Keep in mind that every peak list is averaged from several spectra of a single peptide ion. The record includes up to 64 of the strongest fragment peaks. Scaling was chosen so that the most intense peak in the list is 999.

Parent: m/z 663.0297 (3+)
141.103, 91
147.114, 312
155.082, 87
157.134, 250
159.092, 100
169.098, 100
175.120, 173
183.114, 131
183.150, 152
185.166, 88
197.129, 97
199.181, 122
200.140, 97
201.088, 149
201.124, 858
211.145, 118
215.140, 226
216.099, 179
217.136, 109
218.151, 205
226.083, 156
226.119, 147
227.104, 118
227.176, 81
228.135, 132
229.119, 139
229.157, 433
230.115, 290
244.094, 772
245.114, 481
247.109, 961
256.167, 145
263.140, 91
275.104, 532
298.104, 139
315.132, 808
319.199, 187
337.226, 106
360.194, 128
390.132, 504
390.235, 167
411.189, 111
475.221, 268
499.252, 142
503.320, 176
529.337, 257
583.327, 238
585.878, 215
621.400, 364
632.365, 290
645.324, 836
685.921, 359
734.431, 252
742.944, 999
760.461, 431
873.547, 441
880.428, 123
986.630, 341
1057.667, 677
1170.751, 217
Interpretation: Q(-17.03)YDINEAIALLKELATAK
Estimated confidence: 0.99
Chemical formula: C90H147N21O29
Theoretical neutral mass: 1986.0674 Da
Matched intensity: 68%
Species: Escherichia coli
Residues whose order the peaks leave open: Q1-Y2
Fragment assignments: y(1) +K at 147.114; y(2) +A at 218.151; y(3) +T at 319.199; y(4) +A at 390.235; y(5) +L at 503.320; y(6) +E at 632.365; y(7) +K at 760.461; y(8) +L at 873.547; y(9) +L at 986.630; y(10) +A at 1057.667; y(10)^2 at 529.337; y(11) +I at 1170.751; y(11)^2 at 585.878; y(12)^2 +A at 621.400; y(13)^2 +E at 685.921; y(14)^2 +N at 742.944; b(2) +Q(-17.03)Y at 275.104; b(3) +D at 390.132; y(2)-H2O at 200.140; y(2)-NH3 at 201.124; y(14)-NH3^2 at 734.431; a(2) at 247.109; int(LL-CO) at 199.181; int(EA) at 201.088; int(NE-CO) at 216.099; int(NE-H2O) at 226.083; int(LL) at 227.176; int(IN) at 228.135; int(DI) at 229.119; int(NE) at 244.094; int(AIA) at 256.167; int(NEA) at 315.132

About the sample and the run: organism=Escherichia coli. Tandem mass spectra were obtained by HCD.